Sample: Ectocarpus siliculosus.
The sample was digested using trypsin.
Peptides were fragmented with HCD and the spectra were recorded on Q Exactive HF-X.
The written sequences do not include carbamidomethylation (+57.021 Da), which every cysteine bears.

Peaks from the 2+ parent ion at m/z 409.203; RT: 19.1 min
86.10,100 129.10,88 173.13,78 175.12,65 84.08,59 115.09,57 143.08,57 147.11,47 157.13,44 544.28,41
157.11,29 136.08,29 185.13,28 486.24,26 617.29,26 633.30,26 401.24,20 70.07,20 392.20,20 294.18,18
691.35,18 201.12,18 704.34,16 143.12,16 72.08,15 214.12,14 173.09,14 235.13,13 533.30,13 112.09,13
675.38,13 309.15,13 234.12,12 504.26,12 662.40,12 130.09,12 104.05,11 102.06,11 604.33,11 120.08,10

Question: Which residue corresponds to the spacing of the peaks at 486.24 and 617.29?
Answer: The gap comes to 131.05. The residue that fits is methionine (M), residue mass 131.04.

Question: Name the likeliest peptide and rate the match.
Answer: SLMSHSR
Assignment confidence: 0.85

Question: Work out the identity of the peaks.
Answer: 175.12 is y1; 486.24 is y4; 617.29 is y5; 309.15 is y5²⁺; 201.12 is b2; 157.11 is y1-H2O; 173.13 is a2; 86.10 is imm. L/I; 104.05 is imm. M; 112.09 is imm. R-NH3

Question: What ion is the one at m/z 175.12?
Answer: The m/z 175.12 peak is y1, meaning the last residue (R), charge 1+.

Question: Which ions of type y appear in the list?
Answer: y1, y4 and y5.

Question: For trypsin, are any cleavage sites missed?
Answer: There are none.

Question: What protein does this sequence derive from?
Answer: Ribosomal protein L3 (Esi_0110_0046, D7FHR5), residues 374 to 380.